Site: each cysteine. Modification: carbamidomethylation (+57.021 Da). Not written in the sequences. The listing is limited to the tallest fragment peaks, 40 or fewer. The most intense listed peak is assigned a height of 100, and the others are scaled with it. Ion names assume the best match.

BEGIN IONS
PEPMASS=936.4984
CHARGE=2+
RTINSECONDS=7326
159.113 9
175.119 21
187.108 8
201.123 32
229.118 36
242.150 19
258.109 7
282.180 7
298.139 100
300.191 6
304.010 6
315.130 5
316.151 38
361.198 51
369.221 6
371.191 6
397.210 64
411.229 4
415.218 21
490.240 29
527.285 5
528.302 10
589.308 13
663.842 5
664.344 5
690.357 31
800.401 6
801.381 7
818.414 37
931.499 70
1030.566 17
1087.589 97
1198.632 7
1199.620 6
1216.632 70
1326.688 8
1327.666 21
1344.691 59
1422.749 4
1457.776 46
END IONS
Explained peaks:
y1+ 175.119
y2+ 361.198
y3+ 490.240
y4+ 589.308
y5+ 690.357
y6+ 818.414
y7+ 931.499
y8+ 1030.566
y9+ 1087.589
y10+ 1216.632
y11+ 1344.691
y12+ 1457.776
b2+ 229.118
b3+ 316.151
b4+ 415.218
b5+ 528.302
y6-H2O+ 800.401
y6-NH3+ 801.381
y11-H2O+ 1326.688
y11-NH3+ 1327.666
y11-H2O++ 663.842
b3-H2O+ 298.139
b4-H2O+ 397.210
a2+ 201.123
int SV-CO 159.113
int SV 187.108
int LQ 242.150
int QE 258.109
int LSV-H2O 282.180
int LSV 300.191
int QEG 315.130
int LQE 371.191
y11-H2O++ isotope 664.344
Peptide: DLSVLQEGVLQTVEWR
Est. probability: 99%
Mods: none; Precursor error: +1.8 ppm; Explained intensity: 96%; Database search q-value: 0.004; Source protein: Ubiquinol cytochrome c oxidoreductase (petA, A0AAI8MKN1); Protein positions: 48-63; Organism: Helicobacter cinaedi; Measured neutral mass: 1870.982 Da; Termini: one end was not made by the enzyme

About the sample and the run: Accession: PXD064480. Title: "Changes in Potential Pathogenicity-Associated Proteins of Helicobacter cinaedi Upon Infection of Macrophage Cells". Derived from Helicobacter cinaedi CCUG 18818 = ATCC BAA-847. Sample details: strain: ATCC BAA-847. Protease used: trypsin. These spectra were measured on Q Exactive HF.